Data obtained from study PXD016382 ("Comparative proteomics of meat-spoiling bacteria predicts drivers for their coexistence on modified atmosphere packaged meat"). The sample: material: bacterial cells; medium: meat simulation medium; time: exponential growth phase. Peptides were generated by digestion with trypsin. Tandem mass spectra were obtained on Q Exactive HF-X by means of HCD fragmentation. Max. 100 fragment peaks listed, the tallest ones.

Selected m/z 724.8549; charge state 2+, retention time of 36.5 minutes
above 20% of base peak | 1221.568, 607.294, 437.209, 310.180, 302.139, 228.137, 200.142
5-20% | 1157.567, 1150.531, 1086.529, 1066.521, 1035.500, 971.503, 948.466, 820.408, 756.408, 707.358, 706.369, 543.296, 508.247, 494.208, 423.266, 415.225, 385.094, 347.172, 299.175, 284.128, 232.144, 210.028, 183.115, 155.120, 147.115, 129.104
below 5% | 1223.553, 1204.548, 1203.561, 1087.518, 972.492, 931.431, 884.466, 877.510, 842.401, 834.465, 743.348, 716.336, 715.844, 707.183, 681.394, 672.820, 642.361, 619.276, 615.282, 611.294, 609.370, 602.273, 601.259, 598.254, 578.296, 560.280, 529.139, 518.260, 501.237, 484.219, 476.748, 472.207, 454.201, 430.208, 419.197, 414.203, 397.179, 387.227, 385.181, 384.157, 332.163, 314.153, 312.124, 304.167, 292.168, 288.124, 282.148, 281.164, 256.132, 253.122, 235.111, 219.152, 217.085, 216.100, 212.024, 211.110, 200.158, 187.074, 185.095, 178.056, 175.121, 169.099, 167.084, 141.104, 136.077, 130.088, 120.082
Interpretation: NIADSQNVIM[Oxidation]DGR [99%]
Modifications: oxidation on M10; Chemical formula: C57H97N19O23S; Calculated monoisotopic mass: 1447.6725 Da; Precursor mass error: +15.7 ppm; Matched intensity: 54%; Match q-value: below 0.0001; Source protein: Cytidylate kinase (cmk, A0AB35G0M4); Residues: 118-130; Taxon: Leuconostoc gelidum; Observed mass: 1447.695 Da; Residues the ladder does not order: N1-I2
What each peak is: 175.12 is y1 +R; 232.14 is y2 +G; 347.17 is y3 +D; 494.21 is y4 +M[Oxidation]; 607.29 is y5 +I; 706.37 is y6 +V; 820.41 is y7 +N; 948.47 is y8 +Q; 1035.50 is y9 +S; 1150.53 is y10 +D; 1221.57 is y11 +A; 611.29 is y11++; 228.14 is b2 +NI; 299.18 is b3 +A; 414.20 is b4 +D; 501.24 is b5 +S; 743.35 is b7 +QN; 430.21 is y4-CH4SO; 543.30 is y5-CH4SO; 642.36 is y6-CH4SO; 756.41 is y7-CH4SO; 884.47 is y8-CH4SO; 971.50 is y9-CH4SO; 1086.53 is y10-CH4SO; 1157.57 is y11-CH4SO; 1203.56 is y11-H2O; 1204.55 is y11-NH3; 211.11 is b2-NH3; 281.16 is b3-H2O; 282.15 is b3-NH3; 397.18 is b4-NH3; 200.14 is a2; 715.84 is prec-H2O++; 716.34 is prec-NH3++; 187.07 is internal AD; 216.10 is internal SQ